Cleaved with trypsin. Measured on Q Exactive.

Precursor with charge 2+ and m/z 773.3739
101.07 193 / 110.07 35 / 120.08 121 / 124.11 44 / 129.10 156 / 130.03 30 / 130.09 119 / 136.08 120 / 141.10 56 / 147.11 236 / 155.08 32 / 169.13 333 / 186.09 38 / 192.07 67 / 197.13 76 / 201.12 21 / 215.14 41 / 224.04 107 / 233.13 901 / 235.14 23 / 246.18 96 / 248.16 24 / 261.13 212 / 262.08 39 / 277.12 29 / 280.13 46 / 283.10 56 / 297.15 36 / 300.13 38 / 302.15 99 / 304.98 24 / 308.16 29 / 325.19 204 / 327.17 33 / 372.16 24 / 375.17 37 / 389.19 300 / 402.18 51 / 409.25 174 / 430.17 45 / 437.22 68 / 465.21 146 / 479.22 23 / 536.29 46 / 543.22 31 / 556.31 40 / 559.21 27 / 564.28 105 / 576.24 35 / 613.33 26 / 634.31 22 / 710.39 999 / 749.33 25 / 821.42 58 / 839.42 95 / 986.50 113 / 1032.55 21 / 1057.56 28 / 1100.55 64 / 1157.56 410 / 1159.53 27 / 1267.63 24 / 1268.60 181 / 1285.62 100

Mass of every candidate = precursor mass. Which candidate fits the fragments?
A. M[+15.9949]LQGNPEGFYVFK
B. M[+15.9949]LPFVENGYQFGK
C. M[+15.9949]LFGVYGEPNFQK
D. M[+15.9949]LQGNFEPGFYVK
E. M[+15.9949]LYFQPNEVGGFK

Best fit: D

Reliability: 0.99
Annotated peaks:
ion	m/z
y6	710.39
a2	233.13
y10	1157.56
b3	389.19
y1	147.11
b2	261.13
b3-CH4SO	325.19
immonium Q	101.07
y11-NH3	1268.60
y3	409.25
y1-H2O	129.10
int. PGFY	465.21
immonium F	120.08
immonium Y	136.08
y1-NH3	130.09
y8	986.50
int. PGFYV	564.28
y11	1285.62
int. PGF	302.15
y2	246.18
y7	839.42
b2-CH4SO	197.13
y9	1100.55
y7-H2O	821.42
y4	556.31
int. QGN	300.13
int. QG	186.09
int. PG	155.08
b5-NH3	543.22
int. FE	277.12
y5	613.33
b3-NH3	372.16
y11-H2O²⁺	634.31